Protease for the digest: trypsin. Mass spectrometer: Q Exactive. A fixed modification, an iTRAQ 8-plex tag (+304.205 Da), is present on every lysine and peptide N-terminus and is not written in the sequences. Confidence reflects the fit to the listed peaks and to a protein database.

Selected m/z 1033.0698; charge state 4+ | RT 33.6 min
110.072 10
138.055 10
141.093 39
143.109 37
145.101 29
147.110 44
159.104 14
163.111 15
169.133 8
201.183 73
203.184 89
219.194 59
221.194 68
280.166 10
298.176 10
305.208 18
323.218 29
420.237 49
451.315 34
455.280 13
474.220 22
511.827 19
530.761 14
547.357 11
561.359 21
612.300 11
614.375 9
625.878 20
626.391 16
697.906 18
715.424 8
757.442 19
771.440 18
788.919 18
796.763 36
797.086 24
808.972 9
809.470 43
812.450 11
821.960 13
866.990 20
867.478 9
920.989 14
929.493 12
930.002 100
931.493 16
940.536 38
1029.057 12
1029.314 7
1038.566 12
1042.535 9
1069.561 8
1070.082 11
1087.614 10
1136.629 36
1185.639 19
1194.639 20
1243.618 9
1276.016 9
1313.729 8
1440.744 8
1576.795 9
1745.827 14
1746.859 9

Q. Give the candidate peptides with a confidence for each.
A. DGKLVESGFTTDPVTIENKGSTPQTYK
Confidence in the match: very strong, 99%

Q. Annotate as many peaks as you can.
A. int(PVT-18) at 280.166; int(PVT) at 298.176; b1 at 420.237; y1 at 451.315; b3^2+ at 455.280; b4^2+ at 511.827; b5^2+ at 561.359; y2 at 614.375; b6^2+ at 625.878; b8^2+ at 697.906; y3 at 715.424; b9^2+ at 771.440; y9^2+ at 809.470; b10^2+ at 821.960; b12-18^2+ at 920.989; b12^2+ at 930.002; y20^3+ at 931.493; y5 at 940.536; y13-18^2+ at 1029.057; b15-18^2+ at 1069.561; b15-17^2+ at 1070.082; y14^2+ at 1087.614; y8 at 1185.639

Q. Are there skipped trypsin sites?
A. 2, located after K3 and K19.